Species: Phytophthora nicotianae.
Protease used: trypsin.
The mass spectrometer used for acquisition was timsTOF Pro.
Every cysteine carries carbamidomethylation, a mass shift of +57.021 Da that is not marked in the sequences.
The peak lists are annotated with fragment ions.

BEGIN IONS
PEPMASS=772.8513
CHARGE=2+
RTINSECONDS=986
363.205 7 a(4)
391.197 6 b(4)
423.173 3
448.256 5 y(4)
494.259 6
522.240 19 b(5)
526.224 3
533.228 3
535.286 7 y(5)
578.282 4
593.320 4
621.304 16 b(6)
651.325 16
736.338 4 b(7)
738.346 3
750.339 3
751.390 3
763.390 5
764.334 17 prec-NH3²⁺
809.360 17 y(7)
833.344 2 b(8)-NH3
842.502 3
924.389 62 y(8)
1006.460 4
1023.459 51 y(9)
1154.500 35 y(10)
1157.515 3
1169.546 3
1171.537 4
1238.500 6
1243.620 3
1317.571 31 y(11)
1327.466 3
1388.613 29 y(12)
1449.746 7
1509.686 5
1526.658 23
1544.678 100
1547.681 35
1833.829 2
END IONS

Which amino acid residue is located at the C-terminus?
R, that is, arginine.

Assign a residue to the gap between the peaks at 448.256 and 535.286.
The spacing of 87.030 matches serine (S), whose residue mass is 87.032.

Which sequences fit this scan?
GVAYMVDNCSTTAR (near certain, 99%)

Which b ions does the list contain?
b4, b5, b6 and b7.

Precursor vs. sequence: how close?
The m/z should be 772.8452 in theory, so the error is +7.9 ppm.

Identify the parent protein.
Acetohydroxy-acid reductoisomerase (AM588_10004752, A0A0W8DCH1), residues 418 to 431; the same sequence is also encoded elsewhere (other genes: 1).